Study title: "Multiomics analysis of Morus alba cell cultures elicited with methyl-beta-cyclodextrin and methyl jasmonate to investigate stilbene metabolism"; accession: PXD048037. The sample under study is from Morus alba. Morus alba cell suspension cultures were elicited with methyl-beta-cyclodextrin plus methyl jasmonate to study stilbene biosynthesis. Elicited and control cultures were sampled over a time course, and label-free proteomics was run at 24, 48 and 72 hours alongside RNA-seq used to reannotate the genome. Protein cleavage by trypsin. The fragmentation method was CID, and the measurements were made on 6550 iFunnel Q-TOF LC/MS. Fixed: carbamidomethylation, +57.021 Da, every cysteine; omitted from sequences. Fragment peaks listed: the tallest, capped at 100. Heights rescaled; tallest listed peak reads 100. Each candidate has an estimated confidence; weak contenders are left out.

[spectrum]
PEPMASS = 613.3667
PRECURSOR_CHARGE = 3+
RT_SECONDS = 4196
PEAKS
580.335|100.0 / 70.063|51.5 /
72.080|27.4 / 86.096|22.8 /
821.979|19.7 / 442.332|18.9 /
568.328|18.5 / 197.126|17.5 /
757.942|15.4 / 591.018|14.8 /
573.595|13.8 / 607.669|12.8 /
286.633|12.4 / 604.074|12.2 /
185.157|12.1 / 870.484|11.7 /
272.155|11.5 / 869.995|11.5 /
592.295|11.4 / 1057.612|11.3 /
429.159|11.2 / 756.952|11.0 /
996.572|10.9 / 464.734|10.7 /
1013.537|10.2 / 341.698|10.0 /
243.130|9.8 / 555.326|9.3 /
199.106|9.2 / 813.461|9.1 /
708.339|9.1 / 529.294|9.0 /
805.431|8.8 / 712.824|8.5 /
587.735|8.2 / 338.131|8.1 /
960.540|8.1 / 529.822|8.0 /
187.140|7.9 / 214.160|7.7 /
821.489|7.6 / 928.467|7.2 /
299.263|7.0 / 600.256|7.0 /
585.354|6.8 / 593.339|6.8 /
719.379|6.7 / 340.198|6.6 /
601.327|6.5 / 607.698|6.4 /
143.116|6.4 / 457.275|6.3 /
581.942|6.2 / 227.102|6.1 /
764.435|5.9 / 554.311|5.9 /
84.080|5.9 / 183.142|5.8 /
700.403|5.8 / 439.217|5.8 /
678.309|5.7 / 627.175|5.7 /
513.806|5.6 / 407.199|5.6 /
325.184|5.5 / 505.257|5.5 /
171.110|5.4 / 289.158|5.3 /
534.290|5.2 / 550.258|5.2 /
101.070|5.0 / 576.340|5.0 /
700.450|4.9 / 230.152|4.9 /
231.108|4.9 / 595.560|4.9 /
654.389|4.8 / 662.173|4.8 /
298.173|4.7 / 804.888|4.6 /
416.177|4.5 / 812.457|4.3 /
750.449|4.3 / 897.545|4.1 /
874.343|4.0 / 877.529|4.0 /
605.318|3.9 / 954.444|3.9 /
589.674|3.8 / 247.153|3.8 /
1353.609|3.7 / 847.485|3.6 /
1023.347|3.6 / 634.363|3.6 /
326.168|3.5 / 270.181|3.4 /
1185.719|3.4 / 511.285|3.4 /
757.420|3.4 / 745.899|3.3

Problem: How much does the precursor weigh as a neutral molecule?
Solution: That works out to 1837.078 Da: (m/z − 1.00728) × 3.

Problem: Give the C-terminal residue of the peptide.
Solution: The residue is lysine (K).

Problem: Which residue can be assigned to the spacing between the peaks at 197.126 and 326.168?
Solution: The spacing of 129.042 matches glutamate (E), whose residue mass is 129.043.

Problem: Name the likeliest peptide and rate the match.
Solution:
* VPEITLQPIKDISGTVK | 90%

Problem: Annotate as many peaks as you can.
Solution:
imm(P) 70.063
imm(V) 72.080
imm(K-NH3) 84.080
imm(L/I) 86.096
imm(Q) 101.070
b2 197.126
a3 298.173
b3 326.168
PEITL internal 554.311
y16³⁺ 580.335
y11²⁺ 593.339
prec-NH3³⁺ 607.669
y13²⁺ 700.403
y7 719.379
y14²⁺ 756.952
y15-H2O²⁺ 812.457
y8 847.485
y16²⁺ 869.995
y10 1057.612